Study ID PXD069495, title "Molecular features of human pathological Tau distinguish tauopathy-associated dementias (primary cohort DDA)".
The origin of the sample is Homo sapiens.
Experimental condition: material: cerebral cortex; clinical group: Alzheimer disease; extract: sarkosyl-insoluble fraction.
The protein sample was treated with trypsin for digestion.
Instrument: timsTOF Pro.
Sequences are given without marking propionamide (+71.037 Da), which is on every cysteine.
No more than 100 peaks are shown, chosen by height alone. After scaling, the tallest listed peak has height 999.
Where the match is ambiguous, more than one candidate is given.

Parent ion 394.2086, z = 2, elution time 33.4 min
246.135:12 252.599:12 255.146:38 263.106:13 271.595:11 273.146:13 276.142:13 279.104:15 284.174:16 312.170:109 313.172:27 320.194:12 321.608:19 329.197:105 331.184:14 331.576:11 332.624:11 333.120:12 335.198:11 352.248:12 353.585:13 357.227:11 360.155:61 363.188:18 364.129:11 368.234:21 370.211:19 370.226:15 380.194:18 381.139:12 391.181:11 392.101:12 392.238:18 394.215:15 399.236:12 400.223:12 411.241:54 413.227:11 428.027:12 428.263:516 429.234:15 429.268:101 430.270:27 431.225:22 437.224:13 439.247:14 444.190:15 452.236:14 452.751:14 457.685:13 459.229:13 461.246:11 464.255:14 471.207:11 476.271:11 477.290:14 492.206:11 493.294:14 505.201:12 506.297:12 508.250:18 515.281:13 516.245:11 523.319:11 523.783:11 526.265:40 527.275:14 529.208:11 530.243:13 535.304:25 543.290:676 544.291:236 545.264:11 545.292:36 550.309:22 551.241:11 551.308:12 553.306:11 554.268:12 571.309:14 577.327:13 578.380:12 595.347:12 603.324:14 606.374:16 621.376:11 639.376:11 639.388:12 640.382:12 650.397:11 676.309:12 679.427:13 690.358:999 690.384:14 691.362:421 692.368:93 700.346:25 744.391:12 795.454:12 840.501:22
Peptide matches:
* PFDVGPR (confidence 0.98)
Calculated mass: 786.4024 Da; Share of listed intensity explained: 76%; Neutral mass: 786.403 Da; Peptide ends: one end was not made by the enzyme; Order not shown by the fragments: P6-R7
Labelled peaks: 255.15 [y2-NH3]; 263.11 [int. FD]; 312.17 [y3-NH3]; 313.17 [y3-NH3 isotope]; 329.20 [y3]; 360.16 [b3]; 411.24 [y4-NH3]; 428.26 [y4]; 429.27 [y4 isotope]; 430.27 [y4 2nd isotope]; 459.23 [b4]; 516.25 [b5]; 526.27 [y5-NH3]; 543.29 [y5]; 544.29 [y5 isotope]; 545.29 [y5 2nd isotope]; 690.36 [y6]; 691.36 [y6 isotope]; 692.37 [y6 2nd isotope]